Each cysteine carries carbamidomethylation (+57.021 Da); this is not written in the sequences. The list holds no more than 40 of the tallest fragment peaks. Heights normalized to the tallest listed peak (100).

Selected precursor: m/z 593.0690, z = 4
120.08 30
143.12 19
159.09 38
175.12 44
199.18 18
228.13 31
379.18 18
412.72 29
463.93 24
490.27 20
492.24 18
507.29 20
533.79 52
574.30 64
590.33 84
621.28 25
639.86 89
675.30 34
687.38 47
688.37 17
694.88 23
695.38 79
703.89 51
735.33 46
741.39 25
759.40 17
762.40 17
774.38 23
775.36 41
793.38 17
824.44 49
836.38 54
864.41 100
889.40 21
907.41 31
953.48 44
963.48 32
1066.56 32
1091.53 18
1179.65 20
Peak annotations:
mz,ion
864.41,b8
639.86,y11²⁺
590.33,y10²⁺
695.38,y12-NH3²⁺
574.30,y5
533.79,y9²⁺
703.89,y12²⁺
824.44,y7
687.38,y6
175.12,y1
953.48,y8
775.36,b7-H2O
963.48,b9
1066.56,y9
228.13,int VQ
120.08,immonium F
412.72,y7²⁺
694.88,y12-H2O²⁺
1179.65,y10
490.27,b4
1091.53,b10
793.38,b7
What it could be:
#1 KFDVN[Deamidated]TSAVQVLIEHIGNLDR [0.90]
Modified residues: deamidation on N5
Calculated mass: 2368.2387 Da
Precursor error: +3.5 ppm
Matched intensity: 68%
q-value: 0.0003
Residues the ladder does not order: K1-V4, N5-S7, G17-D20

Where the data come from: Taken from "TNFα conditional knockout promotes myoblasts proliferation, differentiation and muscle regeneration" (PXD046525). Biological source: Mus musculus. The sample: material: primary myoblasts; genotype: floxed control (Tnf flox); time: 2 days differentiation; extract: cytoplasmic protein fraction. The digestion used trypsin. MS instrument: Orbitrap Exploris 480 | fragmentation: HCD.